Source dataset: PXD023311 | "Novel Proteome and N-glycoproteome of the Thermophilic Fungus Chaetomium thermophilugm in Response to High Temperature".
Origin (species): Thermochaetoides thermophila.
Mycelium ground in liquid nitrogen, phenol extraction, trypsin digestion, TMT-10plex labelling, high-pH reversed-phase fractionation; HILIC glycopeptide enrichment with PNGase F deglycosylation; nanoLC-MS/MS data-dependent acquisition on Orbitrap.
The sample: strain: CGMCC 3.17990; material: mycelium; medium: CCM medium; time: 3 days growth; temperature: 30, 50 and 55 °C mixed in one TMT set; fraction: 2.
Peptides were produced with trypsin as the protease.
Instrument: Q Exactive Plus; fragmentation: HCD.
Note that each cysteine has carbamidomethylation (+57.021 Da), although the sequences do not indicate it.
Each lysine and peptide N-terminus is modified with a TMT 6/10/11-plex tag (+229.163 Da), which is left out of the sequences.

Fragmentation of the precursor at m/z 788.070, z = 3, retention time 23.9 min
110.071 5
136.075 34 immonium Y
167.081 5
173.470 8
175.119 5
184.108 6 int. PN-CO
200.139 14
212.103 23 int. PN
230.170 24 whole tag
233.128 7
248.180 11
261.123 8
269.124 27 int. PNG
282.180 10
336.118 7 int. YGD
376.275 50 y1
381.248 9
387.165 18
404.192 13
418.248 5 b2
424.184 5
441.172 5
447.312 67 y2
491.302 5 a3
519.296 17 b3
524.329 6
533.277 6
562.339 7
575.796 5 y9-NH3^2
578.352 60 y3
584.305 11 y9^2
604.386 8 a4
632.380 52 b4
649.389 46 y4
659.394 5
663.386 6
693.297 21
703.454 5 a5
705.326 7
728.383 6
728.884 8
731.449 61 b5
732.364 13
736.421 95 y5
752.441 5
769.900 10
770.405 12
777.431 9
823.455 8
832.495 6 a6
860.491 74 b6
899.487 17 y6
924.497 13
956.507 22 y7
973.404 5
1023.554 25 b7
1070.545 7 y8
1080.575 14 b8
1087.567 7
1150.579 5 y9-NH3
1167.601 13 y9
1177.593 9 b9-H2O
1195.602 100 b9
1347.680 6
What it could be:
#1 TSTLVEYGDPNGYSAMAK, confident, 99%
Molecular formula: C98[13C]8H166N22[15N]2O34S
Explained intensity: 76%
Bond coverage: 16 of 17
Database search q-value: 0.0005
Measured neutral mass: 2361.188 Da
Stretches of unproven order: T1-S2